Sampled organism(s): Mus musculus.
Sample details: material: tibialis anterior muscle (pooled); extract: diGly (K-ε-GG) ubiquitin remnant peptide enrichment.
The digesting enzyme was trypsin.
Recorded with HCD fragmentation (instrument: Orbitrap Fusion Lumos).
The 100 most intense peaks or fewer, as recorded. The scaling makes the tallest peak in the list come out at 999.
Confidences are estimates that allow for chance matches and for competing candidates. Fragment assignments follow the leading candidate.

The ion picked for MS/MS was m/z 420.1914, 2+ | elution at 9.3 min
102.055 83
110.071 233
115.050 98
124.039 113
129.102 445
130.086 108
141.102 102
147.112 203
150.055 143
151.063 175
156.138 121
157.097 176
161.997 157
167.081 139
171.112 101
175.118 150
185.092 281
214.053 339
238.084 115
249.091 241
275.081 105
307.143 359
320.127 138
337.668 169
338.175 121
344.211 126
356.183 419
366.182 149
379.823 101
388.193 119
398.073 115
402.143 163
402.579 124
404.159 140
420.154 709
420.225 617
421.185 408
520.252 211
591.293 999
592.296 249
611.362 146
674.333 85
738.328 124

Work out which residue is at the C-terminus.
The residue is lysine (K).

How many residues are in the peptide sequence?
A total of 7 residues.

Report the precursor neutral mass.
First m/z − 1.00728, then × 2: 838.368 Da.

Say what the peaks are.
147.112 -> y1, 307.143 -> y2, 520.252 -> y4, 591.293 -> y5, 738.328 -> y6, 249.091 -> b2, 320.127 -> b3, 129.102 -> y1-H2O, 130.086 -> y1-NH3, 404.159 -> y3-NH3, 674.333 -> y6-CH4SO, 185.092 -> b2-CH4SO, 388.193 -> parent-CH4SO 2+, 592.296 -> y5 13C

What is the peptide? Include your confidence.
TM(ox)AVNC(cam)K
Assignment confidence: confident

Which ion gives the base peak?
Peak at m/z 591.293, assigned y5: the last 5 residues (AVNCK), charge 1+.

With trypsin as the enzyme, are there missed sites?
There are none.